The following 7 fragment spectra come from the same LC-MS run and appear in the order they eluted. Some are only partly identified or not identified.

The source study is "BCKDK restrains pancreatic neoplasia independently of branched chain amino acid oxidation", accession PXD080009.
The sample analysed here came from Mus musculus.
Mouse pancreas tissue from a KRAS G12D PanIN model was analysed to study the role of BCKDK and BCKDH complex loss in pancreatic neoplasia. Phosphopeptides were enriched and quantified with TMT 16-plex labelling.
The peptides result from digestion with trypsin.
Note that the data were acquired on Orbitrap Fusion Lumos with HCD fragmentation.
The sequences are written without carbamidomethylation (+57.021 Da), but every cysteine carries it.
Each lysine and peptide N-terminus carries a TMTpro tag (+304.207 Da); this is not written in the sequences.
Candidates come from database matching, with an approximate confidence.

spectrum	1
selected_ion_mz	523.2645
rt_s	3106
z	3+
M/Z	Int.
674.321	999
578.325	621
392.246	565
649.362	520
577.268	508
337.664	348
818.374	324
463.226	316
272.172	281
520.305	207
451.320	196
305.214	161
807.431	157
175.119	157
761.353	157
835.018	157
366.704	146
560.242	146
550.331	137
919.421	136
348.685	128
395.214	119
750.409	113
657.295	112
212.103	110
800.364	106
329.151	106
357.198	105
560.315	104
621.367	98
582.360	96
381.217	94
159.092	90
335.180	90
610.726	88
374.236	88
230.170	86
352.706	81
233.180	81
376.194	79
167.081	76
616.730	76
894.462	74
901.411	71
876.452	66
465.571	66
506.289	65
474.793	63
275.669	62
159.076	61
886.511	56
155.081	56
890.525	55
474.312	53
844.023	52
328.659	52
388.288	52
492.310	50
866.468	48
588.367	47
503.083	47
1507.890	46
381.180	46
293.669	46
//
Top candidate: SWATGSPNSSNR [99%]
Molecular formula: C59[13C]7H103N19[15N]2O23
Intensity explained: 69%
Protein match: Lithostathine-1 (Reg1, P43137)
Order taken from the database: S10-N11
What each peak is:
m/z 175.119: y1
m/z 376.194: y3
m/z 463.226: y4
m/z 577.268: y5
m/z 674.321: y6
m/z 337.664: y6^2+
m/z 761.353: y7
m/z 381.180: y7^2+
m/z 818.374: y8
m/z 919.421: y9
m/z 392.246: b1
m/z 578.325: b2
m/z 649.362: b3
m/z 750.409: b4
m/z 807.431: b5
m/z 894.462: b6
m/z 560.242: y5-NH3
m/z 657.295: y6-NH3
m/z 328.659: y6-H2O^2+
m/z 329.151: y6-NH3^2+
m/z 800.364: y8-H2O
m/z 901.411: y9-H2O
m/z 560.315: b2-H2O
m/z 876.452: b6-H2O
m/z 550.331: a2
m/z 621.367: a3
m/z 866.468: a6
m/z 159.076: internal-TG
m/z 212.103: internal-PN
m/z 159.092: imm(W)
m/z 305.214: intact tag

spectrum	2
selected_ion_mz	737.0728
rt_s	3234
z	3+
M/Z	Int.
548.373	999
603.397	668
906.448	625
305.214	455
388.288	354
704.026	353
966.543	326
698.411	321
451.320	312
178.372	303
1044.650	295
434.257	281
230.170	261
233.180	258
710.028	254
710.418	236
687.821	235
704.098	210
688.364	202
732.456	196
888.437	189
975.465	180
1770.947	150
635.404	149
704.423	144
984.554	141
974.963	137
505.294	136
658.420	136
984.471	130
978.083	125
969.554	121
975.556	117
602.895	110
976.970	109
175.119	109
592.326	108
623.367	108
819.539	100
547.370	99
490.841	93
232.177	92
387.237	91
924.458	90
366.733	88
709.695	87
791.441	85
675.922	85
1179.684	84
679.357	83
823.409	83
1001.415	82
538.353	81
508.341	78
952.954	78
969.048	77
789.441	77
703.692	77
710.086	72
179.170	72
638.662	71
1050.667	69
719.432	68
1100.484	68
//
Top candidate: EASSGST(ph)PQKPK [90%]; else EASSGS(ph)TPQKPK [5%]
The fragments leave the site open.
Molecular formula: C74[13C]21H161N18[15N]6O32P
Intensity explained: 34%
Protein match: Treacle protein (Tcof1, O08784)
Order taken from the database: G5-S6, P8-Q9
What each peak is for the first candidate:
m/z 451.320: y1
m/z 548.373: y2
m/z 490.841: y3^2+
m/z 603.397: y5^2+
m/z 434.257: b1
m/z 505.294: b2
m/z 592.326: b3
m/z 679.357: b4
m/z 823.409: b6
m/z 906.448: b7-H3PO4
m/z 658.420: internal-PQK
m/z 305.214: intact tag

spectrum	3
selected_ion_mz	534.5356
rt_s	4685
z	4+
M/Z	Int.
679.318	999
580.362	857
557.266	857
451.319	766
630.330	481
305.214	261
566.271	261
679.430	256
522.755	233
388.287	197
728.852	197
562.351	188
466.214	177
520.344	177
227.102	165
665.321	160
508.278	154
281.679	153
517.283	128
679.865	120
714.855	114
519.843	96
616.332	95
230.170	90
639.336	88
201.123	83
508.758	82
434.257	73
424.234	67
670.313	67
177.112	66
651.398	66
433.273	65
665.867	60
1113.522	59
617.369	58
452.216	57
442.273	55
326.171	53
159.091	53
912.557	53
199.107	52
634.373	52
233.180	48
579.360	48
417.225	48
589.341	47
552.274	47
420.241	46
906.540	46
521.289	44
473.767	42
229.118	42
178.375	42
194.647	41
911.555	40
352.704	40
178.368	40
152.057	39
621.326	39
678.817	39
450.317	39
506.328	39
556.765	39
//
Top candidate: RSSS(ph)ELSPEVVEK [40%]; else RSS(ph)SELSPEVVEK [35%]; else RS(ph)SSELSPEVVEK [25%]
The fragments leave the site open.
Protein match: Serine/arginine repetitive matrix protein 2 (Srrm2, Q8BTI8)
What each peak is for the first candidate:
m/z 451.319: y1
m/z 580.362: y2
m/z 679.430: y3
m/z 466.214: b5^2+
m/z 522.755: b6^2+
m/z 566.271: b7^2+
m/z 679.318: b9^2+
m/z 728.852: b10^2+
m/z 562.351: y2-H2O
m/z 281.679: y2-H2O^2+
m/z 617.369: b3-H2O
m/z 352.704: b4-H3PO4^2+
m/z 417.225: b5-H3PO4^2+
m/z 473.767: b6-H3PO4^2+
m/z 1113.522: b7-H2O
m/z 517.283: b7-H3PO4^2+
m/z 557.266: b7-H2O^2+
m/z 630.330: b9-H3PO4^2+
m/z 670.313: b9-H2O^2+
m/z 679.865: b10-H3PO4^2+
m/z 199.107: internal-PE-CO
m/z 201.123: internal-LS
m/z 227.102: internal-PE
m/z 229.118: internal-EV
m/z 326.171: internal-PEV
m/z 305.214: intact tag

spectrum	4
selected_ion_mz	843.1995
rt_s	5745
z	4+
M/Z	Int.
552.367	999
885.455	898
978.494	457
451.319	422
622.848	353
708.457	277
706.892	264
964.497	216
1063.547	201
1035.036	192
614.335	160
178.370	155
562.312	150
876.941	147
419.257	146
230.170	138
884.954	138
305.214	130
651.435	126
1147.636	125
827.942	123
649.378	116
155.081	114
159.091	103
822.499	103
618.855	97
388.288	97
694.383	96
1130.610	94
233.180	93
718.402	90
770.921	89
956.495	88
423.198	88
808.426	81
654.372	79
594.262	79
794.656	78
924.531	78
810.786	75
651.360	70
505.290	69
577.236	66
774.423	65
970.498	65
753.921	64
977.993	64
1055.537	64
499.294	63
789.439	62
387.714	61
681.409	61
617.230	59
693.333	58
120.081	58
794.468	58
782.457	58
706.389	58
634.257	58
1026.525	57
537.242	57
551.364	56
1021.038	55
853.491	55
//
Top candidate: NFQNGKDQNDWIGPPNNNGVTK [99%]
Molecular formula: C129[13C]21H232N36[15N]6O45
Intensity explained: 70%
Order taken from the database: F2-Q3, G5-K6, P15-N17
What each peak is:
m/z 451.319: y1
m/z 552.367: y2
m/z 651.435: y3
m/z 708.457: y4
m/z 822.499: y5
m/z 1147.636: y8
m/z 622.848: y9^2+
m/z 651.360: y10^2+
m/z 419.257: b1
m/z 694.383: b3
m/z 808.426: b4
m/z 649.378: b6^2+
m/z 706.892: b7^2+
m/z 770.921: b8^2+
m/z 827.942: b9^2+
m/z 885.455: b10^2+
m/z 978.494: b11^2+
m/z 1035.036: b12^2+
m/z 1063.547: b13^2+
m/z 1130.610: y8-NH3
m/z 614.335: y9-NH3^2+
m/z 970.498: y15-H2O^2+
m/z 876.941: b10-NH3^2+
m/z 1026.525: b12-NH3^2+
m/z 155.081: internal-GP
m/z 423.198: internal-PPNN
m/z 537.242: internal-PPNNN
m/z 594.262: internal-PPNNNG
m/z 120.081: imm(F)
m/z 159.091: imm(W)
m/z 305.214: intact tag

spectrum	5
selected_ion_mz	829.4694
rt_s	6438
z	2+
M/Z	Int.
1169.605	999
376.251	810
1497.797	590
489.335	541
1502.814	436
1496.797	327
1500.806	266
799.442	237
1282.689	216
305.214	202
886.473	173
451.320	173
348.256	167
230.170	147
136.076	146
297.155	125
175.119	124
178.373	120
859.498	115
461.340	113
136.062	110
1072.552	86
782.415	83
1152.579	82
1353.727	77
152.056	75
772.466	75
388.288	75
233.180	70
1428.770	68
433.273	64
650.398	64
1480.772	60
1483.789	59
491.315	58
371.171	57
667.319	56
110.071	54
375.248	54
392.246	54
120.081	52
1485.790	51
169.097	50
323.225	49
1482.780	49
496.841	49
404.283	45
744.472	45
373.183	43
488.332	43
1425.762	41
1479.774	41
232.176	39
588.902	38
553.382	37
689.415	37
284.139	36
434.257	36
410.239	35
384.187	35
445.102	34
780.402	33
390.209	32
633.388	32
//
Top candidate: ALPWSPAQINTR [99%]
Molecular formula: C69[13C]7H121N19[15N]2O20
Intensity explained: 54%
Order taken from the database: P6-I9, N10-T11
What each peak is:
m/z 175.119: y1
m/z 390.209: y3
m/z 799.442: y7
m/z 886.473: y8
m/z 1072.552: y9
m/z 1169.605: y10
m/z 1282.689: y11
m/z 376.251: b1
m/z 489.335: b2
m/z 772.466: b4
m/z 859.498: b5
m/z 373.183: y3-NH3
m/z 782.415: y7-NH3
m/z 1152.579: y10-NH3
m/z 348.256: a1
m/z 461.340: a2
m/z 744.472: a4
m/z 169.097: internal-PA
m/z 284.139: internal-PW
m/z 297.155: internal-PAQ
m/z 371.171: internal-PWS
m/z 384.187: internal-SPAQ
m/z 410.239: internal-PAQI
m/z 667.319: internal-PWSPAQ
m/z 305.214: intact tag

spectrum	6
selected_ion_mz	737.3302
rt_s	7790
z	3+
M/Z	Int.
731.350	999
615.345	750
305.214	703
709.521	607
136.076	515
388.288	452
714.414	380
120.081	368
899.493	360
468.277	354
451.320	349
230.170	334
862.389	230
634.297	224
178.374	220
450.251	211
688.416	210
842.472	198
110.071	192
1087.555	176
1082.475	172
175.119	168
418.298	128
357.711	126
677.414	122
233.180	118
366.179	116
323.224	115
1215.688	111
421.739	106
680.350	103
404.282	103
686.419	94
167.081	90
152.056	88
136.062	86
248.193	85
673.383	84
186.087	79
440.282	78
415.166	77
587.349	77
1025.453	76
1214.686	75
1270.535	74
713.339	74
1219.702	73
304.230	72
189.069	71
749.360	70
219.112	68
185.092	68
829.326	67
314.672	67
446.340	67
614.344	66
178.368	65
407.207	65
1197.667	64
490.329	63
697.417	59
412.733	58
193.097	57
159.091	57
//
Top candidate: YFVQGMGYMPSAS(ph)MTR [65%]; else YFVQGMGYMPS(ph)ASMTR [30%]
The fragments leave the site open.
Protein match: Protein NDRG1 (Ndrg1, Q62433)
What each peak is for the first candidate:
m/z 175.119: y1
m/z 407.207: y3
m/z 829.326: y7
m/z 415.166: y7^2+
m/z 468.277: b1
m/z 615.345: b2
m/z 714.414: b3
m/z 842.472: b4
m/z 899.493: b5
m/z 1087.555: b7
m/z 634.297: y6-H3PO4
m/z 731.350: y7-H3PO4
m/z 366.179: y7-H3PO4^2+
m/z 862.389: y8-H3PO4
m/z 1025.453: y9-H3PO4
m/z 1082.475: y10-H3PO4
m/z 1270.535: y12-H3PO4
m/z 440.282: a1
m/z 587.349: a2
m/z 686.419: a3
m/z 167.081: internal-PS-H2O
m/z 185.092: internal-PS
m/z 186.087: internal-QG
m/z 189.069: internal-GM
m/z 120.081: imm(F)
m/z 136.076: imm(Y)
m/z 305.214: intact tag

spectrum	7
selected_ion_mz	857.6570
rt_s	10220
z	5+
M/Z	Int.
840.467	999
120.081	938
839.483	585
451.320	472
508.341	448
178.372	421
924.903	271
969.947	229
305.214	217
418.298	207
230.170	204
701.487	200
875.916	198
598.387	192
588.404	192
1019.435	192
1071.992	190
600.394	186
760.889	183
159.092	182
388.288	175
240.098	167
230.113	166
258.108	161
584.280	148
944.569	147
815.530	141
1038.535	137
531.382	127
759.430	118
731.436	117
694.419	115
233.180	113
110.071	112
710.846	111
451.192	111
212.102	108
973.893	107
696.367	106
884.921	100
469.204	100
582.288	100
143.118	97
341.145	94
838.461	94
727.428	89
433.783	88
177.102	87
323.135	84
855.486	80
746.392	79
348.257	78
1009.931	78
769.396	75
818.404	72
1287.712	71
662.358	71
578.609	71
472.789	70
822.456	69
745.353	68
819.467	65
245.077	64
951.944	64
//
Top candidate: LLGLNELDDLLGKES(ph)PSKDSEPSCWGK [55%]; else LLGLNELDDLLGKESPSKDS(ph)EPSCWGK [20%]; else LLGLNELDDLLGKESPS(ph)KDSEPSCWGK [15%]
The fragments leave the site open.
Protein match: Plakophilin-4 (Pkp4, Q68FH0)
What each peak is for the first candidate:
m/z 451.320: y1
m/z 508.341: y2
m/z 694.419: y3
m/z 1038.535: y6
m/z 418.298: b1
m/z 531.382: b2
m/z 588.404: b3
m/z 701.487: b4
m/z 815.530: b5
m/z 944.569: b6
m/z 1287.712: b9
m/z 159.092: imm(W)
m/z 305.214: intact tag